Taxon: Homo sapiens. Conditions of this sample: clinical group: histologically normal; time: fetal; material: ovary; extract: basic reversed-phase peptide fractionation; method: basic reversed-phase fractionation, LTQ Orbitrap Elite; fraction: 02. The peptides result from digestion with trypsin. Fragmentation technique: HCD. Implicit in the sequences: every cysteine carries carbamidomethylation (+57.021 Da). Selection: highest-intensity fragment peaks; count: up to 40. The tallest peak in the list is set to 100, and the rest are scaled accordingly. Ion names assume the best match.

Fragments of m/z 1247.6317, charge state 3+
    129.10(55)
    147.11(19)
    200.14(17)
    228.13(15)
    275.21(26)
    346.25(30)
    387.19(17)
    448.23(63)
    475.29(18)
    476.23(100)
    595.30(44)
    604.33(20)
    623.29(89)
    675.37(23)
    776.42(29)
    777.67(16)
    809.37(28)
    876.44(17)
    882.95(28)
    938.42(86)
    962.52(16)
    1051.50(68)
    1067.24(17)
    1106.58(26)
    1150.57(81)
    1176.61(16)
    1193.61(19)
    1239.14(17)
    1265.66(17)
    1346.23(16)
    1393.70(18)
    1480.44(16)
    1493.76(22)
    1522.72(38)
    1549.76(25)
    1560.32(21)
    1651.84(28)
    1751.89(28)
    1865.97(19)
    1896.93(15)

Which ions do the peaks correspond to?
147.11 [y1], 275.21 [y2], 346.25 [y3], 475.29 [y4], 604.33 [y5], 675.37 [y6], 776.42 [y7], 962.52 [y9], 1106.58 [y11], 1193.61 [y12], 1522.72 [y15], 1751.89 [y17], 876.44 [y17 2+], 476.23 [b4], 623.29 [b5], 809.37 [b6], 938.42 [b7], 1051.50 [b8], 1150.57 [b9], 1549.76 [b13], 1239.14 [b21 2+], 129.10 [y1-H2O], 1265.66 [b22-H2O 2+], 448.23 [a4], 595.30 [a5], 200.14 [AK internal], 228.13 [LN internal], 387.19 [KEE internal]

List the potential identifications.
[Gln->pyro-Glu]-QLNHFWEIVVQDGITLITKEEASGSSVTAEEAKK
Probability correct: 90%
Next best: none in contention

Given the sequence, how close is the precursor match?
Calc. m/z 1247.6388, error -5.7 ppm.

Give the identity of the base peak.
The peak at m/z 476.23 comes from b4, that is, the first 4 residues (QLNH), charge 1+.

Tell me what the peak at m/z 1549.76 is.
At m/z 1549.76: b13, corresponding to the first 13 residues (QLNHFWEIVVQDG), charge 1+.

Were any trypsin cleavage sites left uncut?
The count is 2, after K19 and K33.